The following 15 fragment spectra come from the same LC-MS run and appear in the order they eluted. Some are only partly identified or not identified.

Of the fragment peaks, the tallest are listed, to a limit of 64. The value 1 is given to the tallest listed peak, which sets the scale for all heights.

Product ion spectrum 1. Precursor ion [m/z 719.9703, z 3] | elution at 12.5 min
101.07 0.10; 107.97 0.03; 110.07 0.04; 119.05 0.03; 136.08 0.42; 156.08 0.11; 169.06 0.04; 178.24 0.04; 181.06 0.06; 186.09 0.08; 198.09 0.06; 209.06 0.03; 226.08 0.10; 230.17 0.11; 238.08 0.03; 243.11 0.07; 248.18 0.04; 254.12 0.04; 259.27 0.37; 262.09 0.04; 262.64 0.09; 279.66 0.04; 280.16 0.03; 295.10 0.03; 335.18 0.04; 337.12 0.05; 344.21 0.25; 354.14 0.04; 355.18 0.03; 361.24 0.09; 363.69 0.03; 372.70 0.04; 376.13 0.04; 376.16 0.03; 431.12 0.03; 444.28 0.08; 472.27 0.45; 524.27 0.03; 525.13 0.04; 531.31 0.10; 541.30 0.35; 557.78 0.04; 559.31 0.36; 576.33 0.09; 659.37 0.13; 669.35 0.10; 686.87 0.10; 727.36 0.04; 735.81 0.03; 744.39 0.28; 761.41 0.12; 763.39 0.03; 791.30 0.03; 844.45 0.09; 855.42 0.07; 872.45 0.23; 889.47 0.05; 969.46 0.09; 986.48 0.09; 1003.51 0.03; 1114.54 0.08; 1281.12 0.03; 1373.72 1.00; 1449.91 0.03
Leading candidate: (tmt)-NQSQGQNQNQMNNM(ox)NY
Chance of being right: 45%
Other contenders: (tmt)-NQSQGQNQNQM(ox)NNMNY [20%]
Too few site-determining ions to place the modification firmly.
What each peak is for the first candidate: immonium Q 101.07; immonium Y 136.08; QG internal 186.09; whole tag 230.17; QN internal 243.11; NM(ox) internal 262.09; b1+ 344.21; NNM(ox) internal 376.13; a2+ 444.28; b2+ 472.27; a3+ 531.31; b3-H2O+ 541.30; b3+ 559.31; b4-H2O+ 669.35; b5-NH3+ 727.36; b5+ 744.39; a6+ 844.45; b6-NH3+ 855.42; b6+ 872.45; b7-NH3+ 969.46; b7+ 986.48; b8+ 1114.54

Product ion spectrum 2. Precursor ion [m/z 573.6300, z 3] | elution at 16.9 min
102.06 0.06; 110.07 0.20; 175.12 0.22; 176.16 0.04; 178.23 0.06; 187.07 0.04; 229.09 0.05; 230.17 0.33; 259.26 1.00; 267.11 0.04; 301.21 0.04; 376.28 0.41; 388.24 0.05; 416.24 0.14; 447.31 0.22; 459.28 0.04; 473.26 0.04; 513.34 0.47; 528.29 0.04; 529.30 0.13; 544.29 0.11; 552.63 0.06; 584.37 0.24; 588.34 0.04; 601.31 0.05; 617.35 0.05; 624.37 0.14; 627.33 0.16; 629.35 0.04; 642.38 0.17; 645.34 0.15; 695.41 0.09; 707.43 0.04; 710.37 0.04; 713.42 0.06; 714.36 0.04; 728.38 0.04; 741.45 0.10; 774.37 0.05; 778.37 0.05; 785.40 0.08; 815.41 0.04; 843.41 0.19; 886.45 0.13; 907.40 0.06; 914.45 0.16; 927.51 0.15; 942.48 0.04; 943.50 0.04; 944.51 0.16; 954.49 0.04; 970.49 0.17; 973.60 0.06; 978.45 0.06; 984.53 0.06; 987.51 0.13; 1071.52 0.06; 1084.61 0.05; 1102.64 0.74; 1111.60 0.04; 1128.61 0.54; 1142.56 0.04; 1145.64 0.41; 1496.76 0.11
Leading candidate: (tmt)-DQTM(ox)GEVEHK(tmt)A
Chance of being right: 90%
From protein: Stage V sporulation protein T (spoVT, P37554) | Taxon: Bacillus subtilis
What each peak is: immonium E 102.06; immonium H 110.07; whole tag 230.17; y2+ 447.31; b2+ 473.26; y3+ 584.37; y4-H2O+ 695.41; y4+ 713.42; b5-CH4SO+ 714.36; b5+ 778.37; b10++ 815.41; b6-CH4SO+ 843.41; b6+ 907.40; b7-CH4SO+ 942.48; b8-CH4SO+ 1071.52

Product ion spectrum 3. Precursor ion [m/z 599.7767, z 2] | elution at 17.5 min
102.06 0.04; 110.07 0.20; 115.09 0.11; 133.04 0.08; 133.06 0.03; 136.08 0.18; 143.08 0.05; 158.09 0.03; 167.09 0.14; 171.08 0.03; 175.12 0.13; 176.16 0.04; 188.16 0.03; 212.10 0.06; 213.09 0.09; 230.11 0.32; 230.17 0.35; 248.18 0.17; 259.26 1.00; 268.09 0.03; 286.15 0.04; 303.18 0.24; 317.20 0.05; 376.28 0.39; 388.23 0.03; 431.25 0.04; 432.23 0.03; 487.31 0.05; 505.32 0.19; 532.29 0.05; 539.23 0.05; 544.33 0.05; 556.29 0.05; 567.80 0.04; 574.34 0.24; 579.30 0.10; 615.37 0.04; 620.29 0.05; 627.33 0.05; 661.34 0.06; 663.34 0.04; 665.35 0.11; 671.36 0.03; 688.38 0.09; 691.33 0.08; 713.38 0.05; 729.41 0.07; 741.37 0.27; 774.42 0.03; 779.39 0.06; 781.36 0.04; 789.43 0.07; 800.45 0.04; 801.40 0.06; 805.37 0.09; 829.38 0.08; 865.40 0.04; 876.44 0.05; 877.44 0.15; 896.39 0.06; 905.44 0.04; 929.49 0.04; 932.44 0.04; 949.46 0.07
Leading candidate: (tmt)-SFN(deam)SDDQR
Chance of being right: 65%
What each peak is: y1-NH3+ 158.09; y1+ 175.12; whole tag 230.17; y2-NH3+ 286.15; y2+ 303.18; b1+ 317.20; b3+ 579.30; b5+ 781.36; b6+ 896.39

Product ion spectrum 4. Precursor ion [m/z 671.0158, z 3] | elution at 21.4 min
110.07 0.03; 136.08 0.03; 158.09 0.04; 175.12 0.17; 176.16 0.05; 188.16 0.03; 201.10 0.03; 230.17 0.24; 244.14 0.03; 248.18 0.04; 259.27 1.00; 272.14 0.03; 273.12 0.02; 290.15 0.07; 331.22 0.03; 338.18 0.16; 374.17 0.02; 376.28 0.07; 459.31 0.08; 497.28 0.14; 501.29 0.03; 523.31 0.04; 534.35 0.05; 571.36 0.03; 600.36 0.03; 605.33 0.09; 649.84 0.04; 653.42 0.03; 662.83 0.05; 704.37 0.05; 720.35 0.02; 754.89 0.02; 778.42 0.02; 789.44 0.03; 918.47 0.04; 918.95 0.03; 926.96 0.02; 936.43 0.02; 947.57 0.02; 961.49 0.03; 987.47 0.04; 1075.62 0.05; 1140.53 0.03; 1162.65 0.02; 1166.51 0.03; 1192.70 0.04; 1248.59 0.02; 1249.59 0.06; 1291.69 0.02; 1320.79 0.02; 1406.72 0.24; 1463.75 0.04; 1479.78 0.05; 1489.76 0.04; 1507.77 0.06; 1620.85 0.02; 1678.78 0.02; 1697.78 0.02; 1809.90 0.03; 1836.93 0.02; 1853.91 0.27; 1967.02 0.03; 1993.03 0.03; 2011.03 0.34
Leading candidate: (tmt)-TSGK(tmt)NESEDTLTN(deam)R
Chance of being right: 99%
From protein: Catalase X (katX, P94377) | Taxon: Bacillus subtilis
What each peak is: y1-NH3+ 158.09; y1+ 175.12; whole tag 230.17; y2-H2O+ 272.14; y2-NH3+ 273.12; y2+ 290.15; b1+ 331.22; y3-NH3+ 374.17; y5+ 605.33; y6+ 720.35; y8+ 936.43; b6+ 1075.62; b7+ 1162.65; b8+ 1291.69; b9+ 1406.72; a10+ 1479.78; b10-H2O+ 1489.76; b10+ 1507.77; b11+ 1620.85; b13+ 1836.93; p+ 2011.03

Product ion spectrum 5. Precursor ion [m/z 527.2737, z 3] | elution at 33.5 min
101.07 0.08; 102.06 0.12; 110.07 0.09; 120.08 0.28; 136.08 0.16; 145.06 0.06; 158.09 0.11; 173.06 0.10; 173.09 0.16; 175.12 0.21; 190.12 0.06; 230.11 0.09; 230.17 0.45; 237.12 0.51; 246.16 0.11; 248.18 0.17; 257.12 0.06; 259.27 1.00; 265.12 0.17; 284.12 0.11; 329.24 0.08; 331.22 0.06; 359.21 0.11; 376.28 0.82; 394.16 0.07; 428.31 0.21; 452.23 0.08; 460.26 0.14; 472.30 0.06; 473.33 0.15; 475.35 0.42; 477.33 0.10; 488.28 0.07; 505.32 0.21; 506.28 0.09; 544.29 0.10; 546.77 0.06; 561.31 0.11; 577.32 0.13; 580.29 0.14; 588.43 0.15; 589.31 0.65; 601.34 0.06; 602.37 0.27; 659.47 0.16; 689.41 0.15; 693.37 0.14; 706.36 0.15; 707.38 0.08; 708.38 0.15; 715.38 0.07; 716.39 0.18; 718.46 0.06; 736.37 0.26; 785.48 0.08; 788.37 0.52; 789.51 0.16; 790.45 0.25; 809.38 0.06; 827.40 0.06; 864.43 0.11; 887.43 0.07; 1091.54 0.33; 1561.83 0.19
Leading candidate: (tmt)-RAFADGEDLEAR as its M+1 isotope
Chance of being right: 50%
What each peak is: immonium E 102.06; immonium F 120.08; y1-NH3+ 158.09; y1+ 175.12; whole tag 230.17; y2+ 246.16; y4+ 488.28; b5+ 790.45; b8+ 1091.54

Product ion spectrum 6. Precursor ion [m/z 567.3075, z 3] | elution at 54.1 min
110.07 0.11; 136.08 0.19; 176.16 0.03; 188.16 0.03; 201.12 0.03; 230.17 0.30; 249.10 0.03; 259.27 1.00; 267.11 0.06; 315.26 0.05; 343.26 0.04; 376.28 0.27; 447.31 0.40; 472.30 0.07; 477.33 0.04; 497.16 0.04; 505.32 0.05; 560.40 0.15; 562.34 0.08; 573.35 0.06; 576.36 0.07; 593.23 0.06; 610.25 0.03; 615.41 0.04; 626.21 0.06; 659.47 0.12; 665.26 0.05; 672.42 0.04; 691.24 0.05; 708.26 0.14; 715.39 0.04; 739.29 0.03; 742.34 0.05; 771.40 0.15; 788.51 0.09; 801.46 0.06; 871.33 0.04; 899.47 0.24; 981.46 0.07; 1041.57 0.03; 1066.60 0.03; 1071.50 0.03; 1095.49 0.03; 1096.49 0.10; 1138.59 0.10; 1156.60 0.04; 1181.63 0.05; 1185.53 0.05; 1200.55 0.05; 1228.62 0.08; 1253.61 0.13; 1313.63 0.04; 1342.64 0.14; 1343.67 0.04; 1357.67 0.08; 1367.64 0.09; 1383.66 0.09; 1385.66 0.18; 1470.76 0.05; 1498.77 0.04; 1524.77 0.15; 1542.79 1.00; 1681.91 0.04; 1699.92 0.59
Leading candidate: (tmt)-IETVEISDDAK(tmt) with a sodium ion in place of a proton (+21.982 Da) (unlocalised)
Chance of being right: 90%
From protein: DNA-directed RNA polymerase subunit alpha (rpoA, P20429) | Taxon: Bacillus subtilis
What each peak is: whole tag 230.17; a1+ 315.26; b1+ 343.26; y1+ 376.28; y2+ 447.31; b2+ 472.30; y3+ 562.34; b3+ 573.35; b4+ 672.42; b5+ 801.46; y6+ 899.47; b8+ 1138.59; y9+ 1228.62; b9+ 1253.61; y10+ 1357.67; p+ 1699.92

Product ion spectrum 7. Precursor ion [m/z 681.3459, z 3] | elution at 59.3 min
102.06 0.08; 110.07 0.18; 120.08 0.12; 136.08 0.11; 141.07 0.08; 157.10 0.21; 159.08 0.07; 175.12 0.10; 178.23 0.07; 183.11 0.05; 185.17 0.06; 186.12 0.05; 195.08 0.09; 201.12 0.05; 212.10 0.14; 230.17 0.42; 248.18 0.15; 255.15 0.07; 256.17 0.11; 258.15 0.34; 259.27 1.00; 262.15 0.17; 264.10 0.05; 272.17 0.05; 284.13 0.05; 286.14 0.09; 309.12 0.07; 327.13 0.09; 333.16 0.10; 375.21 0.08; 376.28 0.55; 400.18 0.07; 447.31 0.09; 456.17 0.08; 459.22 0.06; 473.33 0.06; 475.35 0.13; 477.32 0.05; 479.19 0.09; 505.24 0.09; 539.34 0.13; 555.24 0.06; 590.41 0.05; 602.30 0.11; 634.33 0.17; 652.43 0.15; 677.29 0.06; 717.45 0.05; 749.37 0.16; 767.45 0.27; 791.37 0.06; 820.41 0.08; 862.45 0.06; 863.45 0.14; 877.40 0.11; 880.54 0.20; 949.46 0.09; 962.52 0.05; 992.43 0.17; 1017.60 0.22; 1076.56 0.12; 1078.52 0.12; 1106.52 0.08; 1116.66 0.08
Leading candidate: (tmt)-QEN(deam)FAEEVM(ox)NQVK(tmt) as its M+1 isotope
Chance of being right: 85%
From protein: Elongation factor Ts (tsf, P80700) | Taxon: Bacillus subtilis
What each peak is: immonium E 102.06; immonium F 120.08; whole tag 230.17; y1+ 376.28; y2+ 475.35; b3+ 602.30; y4+ 717.45; b4+ 749.37; b5+ 820.41; b6+ 949.46

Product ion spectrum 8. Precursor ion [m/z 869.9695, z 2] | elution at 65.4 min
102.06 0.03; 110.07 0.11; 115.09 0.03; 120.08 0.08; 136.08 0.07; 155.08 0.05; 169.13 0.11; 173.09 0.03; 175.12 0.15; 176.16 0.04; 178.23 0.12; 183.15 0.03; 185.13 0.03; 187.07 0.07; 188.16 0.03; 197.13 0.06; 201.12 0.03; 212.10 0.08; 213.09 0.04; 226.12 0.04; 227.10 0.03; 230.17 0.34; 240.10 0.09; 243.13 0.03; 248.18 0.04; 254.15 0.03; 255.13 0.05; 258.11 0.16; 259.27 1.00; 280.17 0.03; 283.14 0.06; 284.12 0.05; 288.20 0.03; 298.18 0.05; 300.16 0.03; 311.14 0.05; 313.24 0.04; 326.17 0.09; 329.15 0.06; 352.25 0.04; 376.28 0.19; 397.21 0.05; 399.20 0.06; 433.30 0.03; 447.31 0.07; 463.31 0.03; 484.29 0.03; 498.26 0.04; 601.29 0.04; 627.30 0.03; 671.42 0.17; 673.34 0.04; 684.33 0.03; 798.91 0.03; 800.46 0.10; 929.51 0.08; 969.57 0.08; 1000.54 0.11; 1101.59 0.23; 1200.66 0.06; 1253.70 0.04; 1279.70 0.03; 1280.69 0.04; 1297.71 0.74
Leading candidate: EGAALPVTAEEGINVIR
Chance of being right: 99%
From protein: scyllo-inositol 2-dehydrogenase (NADP(+)) IolW (iolW, O32223) | Taxon: Bacillus subtilis
What each peak is: a1+ 102.06; y1+ 175.12; b2+ 187.07; b3-H2O+ 240.10; b3+ 258.11; PVT-H2O internal 280.17; y2+ 288.20; PVT internal 298.18; EGI internal 300.16; b4-H2O+ 311.14; b4+ 329.15; y4-NH3+ 484.29; PVTAE internal 498.26; PVTAEE internal 627.30; y6+ 671.42; y7+ 800.46; y8+ 929.51; y9+ 1000.54; y10+ 1101.59; y11+ 1200.66; y12-H2O+ 1279.70; y12-NH3+ 1280.69; y12+ 1297.71

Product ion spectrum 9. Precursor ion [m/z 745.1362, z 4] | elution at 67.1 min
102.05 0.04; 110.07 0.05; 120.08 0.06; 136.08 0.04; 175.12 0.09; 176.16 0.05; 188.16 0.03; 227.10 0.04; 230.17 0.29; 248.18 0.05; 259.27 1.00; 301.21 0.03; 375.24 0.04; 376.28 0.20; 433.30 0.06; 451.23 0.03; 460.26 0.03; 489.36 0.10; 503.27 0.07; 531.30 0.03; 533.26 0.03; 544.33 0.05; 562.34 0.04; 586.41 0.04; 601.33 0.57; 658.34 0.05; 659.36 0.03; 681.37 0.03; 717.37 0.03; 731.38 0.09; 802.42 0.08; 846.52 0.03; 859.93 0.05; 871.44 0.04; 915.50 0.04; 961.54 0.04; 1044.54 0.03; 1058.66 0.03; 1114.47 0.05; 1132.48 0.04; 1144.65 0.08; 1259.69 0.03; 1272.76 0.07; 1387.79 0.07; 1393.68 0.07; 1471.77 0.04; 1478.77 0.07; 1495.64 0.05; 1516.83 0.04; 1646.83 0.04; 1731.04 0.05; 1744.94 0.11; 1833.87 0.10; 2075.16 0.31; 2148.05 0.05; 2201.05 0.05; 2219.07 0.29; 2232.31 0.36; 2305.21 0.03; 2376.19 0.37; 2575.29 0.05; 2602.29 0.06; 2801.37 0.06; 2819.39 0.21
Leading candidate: (tmt)-TEAAEALENVNLPDDAK(tmt)DPEISR with a sodium ion in place of a proton (+21.982 Da); the site is not settled
Chance of being right: 90%
From protein: Swarming motility protein SwrC (swrC, O31501) | Taxon: Bacillus subtilis
What each peak is: immonium E 102.05; y1+ 175.12; whole tag 230.17; y3+ 375.24; b2+ 460.26; b3+ 531.30; DAK(tmt) internal 544.33; y5+ 601.33; DDAK(tmt) internal 659.36; b5+ 731.38; b6+ 802.42; PDDAK(tmt)D internal 871.44; b7+ 915.50; y8+ 1144.65; y9+ 1259.69; b11+ 1393.68; y11+ 1471.77; b15+ 1833.87; y19+ 2376.19

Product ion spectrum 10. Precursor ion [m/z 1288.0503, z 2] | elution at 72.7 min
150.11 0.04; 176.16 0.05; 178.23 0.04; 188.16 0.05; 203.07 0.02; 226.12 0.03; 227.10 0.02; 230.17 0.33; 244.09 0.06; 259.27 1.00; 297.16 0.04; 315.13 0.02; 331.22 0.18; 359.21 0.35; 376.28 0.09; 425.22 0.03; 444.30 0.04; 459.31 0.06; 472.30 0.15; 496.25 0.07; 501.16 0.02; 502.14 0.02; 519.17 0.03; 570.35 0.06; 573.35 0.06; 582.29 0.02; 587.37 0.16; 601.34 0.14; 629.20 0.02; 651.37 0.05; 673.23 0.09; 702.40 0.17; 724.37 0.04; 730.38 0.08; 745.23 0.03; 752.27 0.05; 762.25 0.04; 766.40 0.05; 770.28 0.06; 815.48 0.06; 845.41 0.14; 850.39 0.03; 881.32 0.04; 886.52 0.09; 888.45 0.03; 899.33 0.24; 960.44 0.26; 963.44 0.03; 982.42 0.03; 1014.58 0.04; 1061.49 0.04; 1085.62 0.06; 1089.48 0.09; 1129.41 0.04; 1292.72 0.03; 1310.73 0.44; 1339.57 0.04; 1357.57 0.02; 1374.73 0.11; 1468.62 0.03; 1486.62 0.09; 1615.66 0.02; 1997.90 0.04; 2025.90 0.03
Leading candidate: (tmt)-ELEEDDEPLFTEPETAESDE plus a sodium ion in place of a proton (+21.982 Da), site not determined
Chance of being right: 90%
From protein: Transcription termination/antitermination protein NusA (nusA, P32727) | Taxon: Bacillus subtilis
What each peak is: whole tag 230.17; a1+ 331.22; b1+ 359.21; a2+ 444.30; b2+ 472.30; a3+ 573.35; b3+ 601.34; b4+ 730.38; b5+ 845.41; y8-H2O+ 881.32; y8+ 899.33; b6+ 960.44; a7+ 1061.49; b7+ 1089.48; y10+ 1129.41; y13-H2O+ 1468.62; y13+ 1486.62; y14+ 1615.66; a15+ 1997.90; b15+ 2025.90

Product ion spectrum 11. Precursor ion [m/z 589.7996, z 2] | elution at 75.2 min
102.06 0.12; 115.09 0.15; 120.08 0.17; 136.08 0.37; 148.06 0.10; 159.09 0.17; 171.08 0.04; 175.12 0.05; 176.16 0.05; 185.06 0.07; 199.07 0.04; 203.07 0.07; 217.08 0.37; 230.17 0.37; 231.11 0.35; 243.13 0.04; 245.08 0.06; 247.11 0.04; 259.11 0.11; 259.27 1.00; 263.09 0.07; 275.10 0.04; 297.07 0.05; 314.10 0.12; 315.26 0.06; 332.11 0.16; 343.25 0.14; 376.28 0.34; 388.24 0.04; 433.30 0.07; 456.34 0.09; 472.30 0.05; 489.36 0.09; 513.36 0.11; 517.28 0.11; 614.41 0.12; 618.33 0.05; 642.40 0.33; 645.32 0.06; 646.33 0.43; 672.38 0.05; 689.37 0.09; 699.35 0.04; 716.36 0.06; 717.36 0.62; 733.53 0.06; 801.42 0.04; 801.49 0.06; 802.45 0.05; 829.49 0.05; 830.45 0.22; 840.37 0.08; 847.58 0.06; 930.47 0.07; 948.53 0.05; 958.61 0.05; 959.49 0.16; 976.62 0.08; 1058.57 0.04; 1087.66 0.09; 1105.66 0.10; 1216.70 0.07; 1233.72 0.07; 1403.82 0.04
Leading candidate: (tmt)-LLGEWSDE as its M+1 isotope
Chance of being right: 80%
What each peak is: immonium E 102.06; y1+ 148.06; immonium W 159.09; whole tag 230.17; y2-H2O+ 245.08; y2+ 263.09; a1+ 315.26; y3-H2O+ 332.11; b1+ 343.25; b2+ 456.34; b3+ 513.36; a4+ 614.41; b4+ 642.40

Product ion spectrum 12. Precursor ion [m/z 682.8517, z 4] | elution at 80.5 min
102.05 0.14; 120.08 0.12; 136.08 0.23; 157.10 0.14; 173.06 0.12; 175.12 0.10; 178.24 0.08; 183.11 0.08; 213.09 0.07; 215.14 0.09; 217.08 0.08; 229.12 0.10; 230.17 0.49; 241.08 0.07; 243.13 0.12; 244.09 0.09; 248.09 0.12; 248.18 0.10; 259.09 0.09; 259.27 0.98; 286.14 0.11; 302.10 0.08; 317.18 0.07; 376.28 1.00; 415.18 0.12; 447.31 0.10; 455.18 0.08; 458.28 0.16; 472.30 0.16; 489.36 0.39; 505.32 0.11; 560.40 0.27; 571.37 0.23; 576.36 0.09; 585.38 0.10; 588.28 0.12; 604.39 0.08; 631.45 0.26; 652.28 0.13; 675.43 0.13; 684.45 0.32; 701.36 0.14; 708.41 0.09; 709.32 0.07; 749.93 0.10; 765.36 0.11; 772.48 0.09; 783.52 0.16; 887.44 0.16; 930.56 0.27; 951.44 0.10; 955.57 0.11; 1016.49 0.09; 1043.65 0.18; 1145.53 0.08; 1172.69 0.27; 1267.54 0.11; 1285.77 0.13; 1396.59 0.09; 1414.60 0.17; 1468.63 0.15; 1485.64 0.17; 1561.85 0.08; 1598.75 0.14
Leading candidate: (tmt)-ELLNDDAM(ox)NEALVIDQDAIK(tmt) with an aluminium ion in place of three protons (+23.958 Da); the site is not settled
Chance of being right: 40%
What each peak is: immonium E 102.05; whole tag 230.17; DDA internal 302.10; y1+ 376.28; b2+ 472.30; y2+ 489.36; y3+ 560.40; b3+ 585.38; y4+ 675.43; b10-H2O+ 1396.59; b10+ 1414.60; b11+ 1485.64

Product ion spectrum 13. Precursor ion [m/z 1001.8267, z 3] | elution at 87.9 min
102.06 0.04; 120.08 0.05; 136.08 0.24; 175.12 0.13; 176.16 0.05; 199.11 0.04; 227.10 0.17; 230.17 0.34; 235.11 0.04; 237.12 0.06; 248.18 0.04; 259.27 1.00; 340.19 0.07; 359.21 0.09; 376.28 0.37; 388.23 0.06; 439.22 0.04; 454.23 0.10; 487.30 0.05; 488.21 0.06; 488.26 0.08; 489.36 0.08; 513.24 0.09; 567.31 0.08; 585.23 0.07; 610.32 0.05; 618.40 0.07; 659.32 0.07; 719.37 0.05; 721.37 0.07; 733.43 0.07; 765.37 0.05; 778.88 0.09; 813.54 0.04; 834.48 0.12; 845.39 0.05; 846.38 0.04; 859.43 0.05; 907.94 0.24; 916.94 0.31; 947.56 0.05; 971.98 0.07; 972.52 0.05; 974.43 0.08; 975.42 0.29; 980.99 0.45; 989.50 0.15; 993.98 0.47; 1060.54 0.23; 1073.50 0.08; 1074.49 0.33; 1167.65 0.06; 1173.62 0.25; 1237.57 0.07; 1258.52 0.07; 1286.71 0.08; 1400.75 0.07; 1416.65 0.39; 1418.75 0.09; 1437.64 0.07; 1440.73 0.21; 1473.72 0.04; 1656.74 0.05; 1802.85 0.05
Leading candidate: no confident match

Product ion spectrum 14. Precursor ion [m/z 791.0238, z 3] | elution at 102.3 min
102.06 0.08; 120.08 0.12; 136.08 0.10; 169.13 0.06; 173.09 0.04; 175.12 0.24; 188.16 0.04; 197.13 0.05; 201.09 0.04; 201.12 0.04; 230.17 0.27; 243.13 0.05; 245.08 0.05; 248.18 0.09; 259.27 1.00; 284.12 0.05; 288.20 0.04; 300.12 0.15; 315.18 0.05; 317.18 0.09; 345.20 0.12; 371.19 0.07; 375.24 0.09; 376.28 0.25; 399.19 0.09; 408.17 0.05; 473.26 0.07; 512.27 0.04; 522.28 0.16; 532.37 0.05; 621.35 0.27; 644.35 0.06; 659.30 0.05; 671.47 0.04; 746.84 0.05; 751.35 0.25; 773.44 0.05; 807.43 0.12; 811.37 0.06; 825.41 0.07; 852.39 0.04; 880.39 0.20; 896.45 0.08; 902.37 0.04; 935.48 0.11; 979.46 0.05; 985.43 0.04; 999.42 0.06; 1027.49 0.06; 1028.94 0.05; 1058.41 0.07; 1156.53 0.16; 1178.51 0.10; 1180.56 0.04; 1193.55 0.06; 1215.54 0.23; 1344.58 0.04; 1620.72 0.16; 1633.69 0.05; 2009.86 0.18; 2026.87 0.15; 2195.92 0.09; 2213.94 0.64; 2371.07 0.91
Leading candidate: (tmt)-DQYDEVVDEMASYAESLR, carrying a sodium ion in place of a proton (+21.982 Da) at an undetermined site
Chance of being right: 90%
From protein: Putative aldehyde dehydrogenase DhaS (dhaS, O34660) | Taxon: Bacillus subtilis
What each peak is: immonium E 102.06; immonium Y 136.08; y1+ 175.12; whole tag 230.17; y2+ 288.20; b1+ 345.20; y3+ 375.24; b2+ 473.26; b4+ 751.35; y7+ 825.41; a5+ 852.39; b5+ 880.39; y8+ 896.45; b6+ 979.46; y9+ 1027.49; y10+ 1156.53; b8+ 1215.54; b9+ 1344.58; y14+ 1620.72; b12+ 1633.69; y17-NH3+ 2009.86; y17+ 2026.87; p+ 2371.07

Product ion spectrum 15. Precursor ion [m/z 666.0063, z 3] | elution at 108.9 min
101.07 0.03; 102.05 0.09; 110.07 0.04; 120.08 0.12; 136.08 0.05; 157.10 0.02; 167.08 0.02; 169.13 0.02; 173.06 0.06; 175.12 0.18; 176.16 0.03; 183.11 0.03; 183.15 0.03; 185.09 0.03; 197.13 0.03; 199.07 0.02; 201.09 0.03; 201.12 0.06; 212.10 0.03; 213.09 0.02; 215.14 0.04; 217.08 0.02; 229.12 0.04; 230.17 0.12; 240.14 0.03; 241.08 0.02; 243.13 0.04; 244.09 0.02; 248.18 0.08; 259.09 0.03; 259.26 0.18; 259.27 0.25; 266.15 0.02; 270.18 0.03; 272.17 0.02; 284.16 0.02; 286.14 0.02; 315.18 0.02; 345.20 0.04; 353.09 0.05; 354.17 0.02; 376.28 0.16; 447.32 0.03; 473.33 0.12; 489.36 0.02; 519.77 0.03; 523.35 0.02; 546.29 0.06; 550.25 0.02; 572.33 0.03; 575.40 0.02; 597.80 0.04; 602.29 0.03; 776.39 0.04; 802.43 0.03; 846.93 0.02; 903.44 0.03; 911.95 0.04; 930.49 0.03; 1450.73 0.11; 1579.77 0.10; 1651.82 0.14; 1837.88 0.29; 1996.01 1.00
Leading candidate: (tmt)-DVQTEIEAVVDEIER, carrying a sodium ion in place of a proton (+21.982 Da) at an undetermined site
Chance of being right: 90%
From protein: ESX secretion system protein YukB (yukB, C0SPA7) | Taxon: Bacillus subtilis
What each peak is: immonium Q 101.07; immonium E 102.05; y1+ 175.12; whole tag 230.17; b1+ 345.20; y4+ 546.29; b3+ 572.33; y10++ 597.80; y8+ 930.49; b11+ 1450.73; b12+ 1579.77; y14+ 1651.82; p+ 1996.01

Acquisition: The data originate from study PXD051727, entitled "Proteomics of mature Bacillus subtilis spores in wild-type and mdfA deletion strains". The specimen is from Bacillus subtilis PY79. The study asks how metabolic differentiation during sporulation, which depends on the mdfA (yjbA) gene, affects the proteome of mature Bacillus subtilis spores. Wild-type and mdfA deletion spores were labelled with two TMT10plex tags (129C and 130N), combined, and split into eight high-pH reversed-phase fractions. The peptides come from proteins digested with trypsin. The experiment used Orbitrap Fusion as its mass spectrometer.